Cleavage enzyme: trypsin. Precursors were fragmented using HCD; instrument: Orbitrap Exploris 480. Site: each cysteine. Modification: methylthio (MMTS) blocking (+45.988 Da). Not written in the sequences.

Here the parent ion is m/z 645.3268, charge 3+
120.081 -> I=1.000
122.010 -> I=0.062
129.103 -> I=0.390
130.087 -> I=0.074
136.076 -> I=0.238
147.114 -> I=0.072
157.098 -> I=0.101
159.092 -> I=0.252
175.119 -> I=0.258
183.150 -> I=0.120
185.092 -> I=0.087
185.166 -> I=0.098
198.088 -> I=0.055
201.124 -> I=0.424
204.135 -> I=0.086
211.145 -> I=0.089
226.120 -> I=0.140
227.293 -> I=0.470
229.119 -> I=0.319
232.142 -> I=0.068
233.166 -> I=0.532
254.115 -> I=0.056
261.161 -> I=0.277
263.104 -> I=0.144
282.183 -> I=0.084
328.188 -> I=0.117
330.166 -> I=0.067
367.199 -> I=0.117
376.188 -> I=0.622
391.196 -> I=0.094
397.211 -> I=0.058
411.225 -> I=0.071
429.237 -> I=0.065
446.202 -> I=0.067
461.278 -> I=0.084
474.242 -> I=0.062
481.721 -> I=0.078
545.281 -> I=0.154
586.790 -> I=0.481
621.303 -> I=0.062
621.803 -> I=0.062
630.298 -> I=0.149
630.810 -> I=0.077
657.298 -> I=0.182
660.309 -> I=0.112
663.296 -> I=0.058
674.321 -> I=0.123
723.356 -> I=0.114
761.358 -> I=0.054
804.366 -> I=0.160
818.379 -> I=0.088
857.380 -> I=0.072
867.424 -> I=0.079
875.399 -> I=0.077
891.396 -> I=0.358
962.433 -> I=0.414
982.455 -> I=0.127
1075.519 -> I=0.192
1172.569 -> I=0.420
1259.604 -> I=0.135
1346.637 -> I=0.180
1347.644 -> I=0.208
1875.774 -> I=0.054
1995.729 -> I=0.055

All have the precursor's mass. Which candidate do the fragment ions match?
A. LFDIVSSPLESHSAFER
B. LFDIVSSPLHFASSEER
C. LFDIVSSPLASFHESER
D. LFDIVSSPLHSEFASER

Result: C, LFDIVSSPLASFHESER. b and y ion matches: 13 for A, 12 for B, 16 for C and 13 for D.

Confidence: almost certain, 99%
Annotated peaks: imm. F at 120.081; SP-CO internal at 157.098; y1+ at 175.119; PL-CO internal at 183.150; SP internal at 185.092; DI-CO internal at 201.124; PL internal at 211.145; DI internal at 229.119; a2+ at 233.166; b2+ at 261.161; FD internal at 263.104; PLA internal at 282.183; DIV internal at 328.188; b3+ at 376.188; y3+ at 391.196; y7++ at 446.202; y8++ at 481.721; y10++ at 586.790; y11-H2O++ at 621.303; y11-H2O++ 13C at 621.803; y5+ at 657.298; y13++ at 723.356; y6+ at 804.366; y7+ at 891.396; y8+ at 962.433; y9+ at 1075.519; y10+ at 1172.569; y11+ at 1259.604; y12+ at 1346.637; y12+ 13C at 1347.644